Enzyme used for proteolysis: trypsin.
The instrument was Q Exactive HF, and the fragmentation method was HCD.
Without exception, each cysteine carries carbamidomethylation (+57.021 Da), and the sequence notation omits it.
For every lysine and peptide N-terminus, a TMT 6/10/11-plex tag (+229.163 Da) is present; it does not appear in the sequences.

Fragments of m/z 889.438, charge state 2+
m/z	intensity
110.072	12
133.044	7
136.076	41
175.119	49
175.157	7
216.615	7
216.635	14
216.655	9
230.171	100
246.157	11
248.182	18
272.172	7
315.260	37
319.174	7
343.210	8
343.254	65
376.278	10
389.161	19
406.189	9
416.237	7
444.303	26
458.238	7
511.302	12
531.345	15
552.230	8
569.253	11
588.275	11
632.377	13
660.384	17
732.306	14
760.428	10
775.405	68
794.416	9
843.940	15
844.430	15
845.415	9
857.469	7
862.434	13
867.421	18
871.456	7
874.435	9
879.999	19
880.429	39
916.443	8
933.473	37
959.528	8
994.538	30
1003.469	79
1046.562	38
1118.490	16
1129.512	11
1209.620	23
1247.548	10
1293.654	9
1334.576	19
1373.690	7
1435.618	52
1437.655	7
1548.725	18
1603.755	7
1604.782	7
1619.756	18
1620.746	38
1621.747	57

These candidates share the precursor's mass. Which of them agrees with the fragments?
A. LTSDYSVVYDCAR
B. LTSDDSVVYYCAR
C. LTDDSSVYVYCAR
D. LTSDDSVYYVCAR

Answer: B (LTSDDSVVYYCAR).

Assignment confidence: very strong, 99%
What each peak is:
230.171	intact tag
343.254	b1
1435.618	y12
175.119	y1
136.076	imm(Y)
880.429	parent-H2O++
1046.562	b8
315.260	a1
444.303	b2
1209.620	b9
1334.576	y11
389.161	y3-NH3
732.306	y5
246.157	y2
569.253	y4
1247.548	y10
406.189	y3
552.230	y4-NH3
133.044	imm(C(cam))
1603.755	b12